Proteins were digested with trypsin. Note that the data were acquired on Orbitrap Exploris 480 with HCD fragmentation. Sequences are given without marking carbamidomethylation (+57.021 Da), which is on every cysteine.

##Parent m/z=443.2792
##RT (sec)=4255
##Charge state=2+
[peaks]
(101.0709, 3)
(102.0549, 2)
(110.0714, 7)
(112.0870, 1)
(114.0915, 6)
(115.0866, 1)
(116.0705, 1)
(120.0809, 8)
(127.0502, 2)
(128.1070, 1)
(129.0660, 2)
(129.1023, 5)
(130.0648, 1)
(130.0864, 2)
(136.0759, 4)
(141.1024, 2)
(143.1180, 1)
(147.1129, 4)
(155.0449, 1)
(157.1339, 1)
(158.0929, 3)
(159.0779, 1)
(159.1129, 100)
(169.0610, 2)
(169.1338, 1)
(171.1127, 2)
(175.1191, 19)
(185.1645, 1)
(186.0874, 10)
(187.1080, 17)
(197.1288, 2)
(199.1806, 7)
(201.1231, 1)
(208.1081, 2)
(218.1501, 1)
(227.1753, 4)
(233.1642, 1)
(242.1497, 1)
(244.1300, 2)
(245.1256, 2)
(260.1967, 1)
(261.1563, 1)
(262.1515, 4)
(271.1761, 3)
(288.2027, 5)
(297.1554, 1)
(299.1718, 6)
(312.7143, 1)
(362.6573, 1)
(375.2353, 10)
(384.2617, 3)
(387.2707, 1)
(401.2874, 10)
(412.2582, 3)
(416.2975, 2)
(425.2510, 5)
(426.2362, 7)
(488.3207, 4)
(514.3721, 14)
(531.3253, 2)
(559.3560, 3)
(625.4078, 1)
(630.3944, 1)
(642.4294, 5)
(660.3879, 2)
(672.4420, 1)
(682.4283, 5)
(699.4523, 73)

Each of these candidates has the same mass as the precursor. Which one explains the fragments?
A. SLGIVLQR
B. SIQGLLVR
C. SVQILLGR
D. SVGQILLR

D, peptide SVGQILLR. b and y ions that find a matching peak: 2 for A, 3 for B, 3 for C and 8 for D.

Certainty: 99%
Fragment ions: 101.0709 (Q immonium), 112.0870 (R-NH3 immonium), 158.0929 (y1-NH3+), 159.1129 (a2+), 175.1191 (y1+), 186.0874 (int. GQ), 187.1080 (b2+), 199.1806 (int. IL-CO), 227.1753 (int. IL), 242.1497 (int. QI), 244.1300 (b3+), 271.1761 (y2-NH3+), 288.2027 (y2+), 299.1718 (int. GQI), 384.2617 (y3-NH3+), 401.2874 (y3+), 412.2582 (int. GQIL), 514.3721 (y4+), 625.4078 (y5-NH3+), 642.4294 (y5+), 682.4283 (y6-NH3+), 699.4523 (y6+)